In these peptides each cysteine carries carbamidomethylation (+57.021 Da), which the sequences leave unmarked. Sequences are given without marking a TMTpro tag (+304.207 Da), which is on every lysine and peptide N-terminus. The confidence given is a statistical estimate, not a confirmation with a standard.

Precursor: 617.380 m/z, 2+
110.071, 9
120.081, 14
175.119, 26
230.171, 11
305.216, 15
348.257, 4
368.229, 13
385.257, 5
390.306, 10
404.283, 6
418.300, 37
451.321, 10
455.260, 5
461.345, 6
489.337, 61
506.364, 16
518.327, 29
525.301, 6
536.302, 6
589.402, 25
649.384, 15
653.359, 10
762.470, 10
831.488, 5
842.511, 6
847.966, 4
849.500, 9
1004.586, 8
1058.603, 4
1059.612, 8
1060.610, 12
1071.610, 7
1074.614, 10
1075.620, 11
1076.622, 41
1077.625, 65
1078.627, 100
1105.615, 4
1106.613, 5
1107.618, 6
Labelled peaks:
175.119 → y1
305.216 → whole tag
368.229 → y3-NH3
385.257 → y3
455.260 → y4-NH3
536.302 → b3
649.384 → b4
762.470 → b5
831.488 → b6-H2O
842.511 → y8
849.500 → b6
Best candidate: SSGLLSPLR
Match confidence: 0.99
Mods: only the fixed ones | Calculated monoisotopic mass: 1232.7413 Da | Share of listed intensity explained: 17% | Backbone bonds with an ion: 6 of 8 | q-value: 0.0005 | Protein: E3 ubiquitin-protein ligase listerin (LTN1, O94822) | Species: Homo sapiens | Measured neutral mass: 1232.745 Da | Residues the ladder does not order: S2-G3, P7-L8

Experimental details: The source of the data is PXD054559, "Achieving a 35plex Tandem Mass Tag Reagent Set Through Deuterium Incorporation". Biological source: Homo sapiens. Conditions of this sample: material: cells. Proteolysis: trypsin. Fragmentation method: HCD.